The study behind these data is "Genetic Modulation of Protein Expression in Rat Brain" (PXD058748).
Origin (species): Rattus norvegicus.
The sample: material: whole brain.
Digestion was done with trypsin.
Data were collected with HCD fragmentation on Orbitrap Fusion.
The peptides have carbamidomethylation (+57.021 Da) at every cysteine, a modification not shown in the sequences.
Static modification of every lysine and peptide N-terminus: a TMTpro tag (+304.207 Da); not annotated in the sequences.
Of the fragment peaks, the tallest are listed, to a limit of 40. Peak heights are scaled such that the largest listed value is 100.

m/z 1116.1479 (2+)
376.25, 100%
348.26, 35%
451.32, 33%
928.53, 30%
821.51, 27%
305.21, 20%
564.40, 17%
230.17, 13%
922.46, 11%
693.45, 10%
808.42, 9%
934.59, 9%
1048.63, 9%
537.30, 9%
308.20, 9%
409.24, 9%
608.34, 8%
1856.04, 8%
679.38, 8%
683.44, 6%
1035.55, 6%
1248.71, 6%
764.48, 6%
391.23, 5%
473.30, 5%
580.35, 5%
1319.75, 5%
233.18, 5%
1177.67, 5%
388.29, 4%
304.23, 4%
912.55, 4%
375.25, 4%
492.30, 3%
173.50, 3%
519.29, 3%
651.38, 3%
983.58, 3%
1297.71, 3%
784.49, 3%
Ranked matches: {"APPLTQAAENIGAELK": "99%"}
Mods: only the fixed ones | Elemental formula: C87[13C]14H169N21[15N]4O30 | Monoisotopic mass: 2230.2818 Da | Mass error: -0.3 ppm | Cleavages seen: 14 of 15 | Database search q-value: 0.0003 | From protein: Proton-coupled zinc antiporter SLC30A9, mitochondrial (Slc30a9, A0A8I5ZUD8) | Protein positions: 84-99 | Taxon: Rattus norvegicus | Precursor neutral mass: 2230.281 Da | Stretches of unproven order: P3-L4
Fragment ions:
whole tag 305.21
int. PPL 308.20
a1 348.26
b1 376.25
int. PPLT 409.24
y1 451.32
b2 473.30
int. PPLTQ 537.30
y2 564.40
int. PPLTQA 608.34
b4 683.44
y3 693.45
y4 764.48
b5 784.49
y5 821.51
b6 912.55
y15(2+) 928.53
y6 934.59
b7 983.58
y7 1048.63
y8 1177.67
y9 1248.71
b10 1297.71
y10 1319.75
y15 1856.04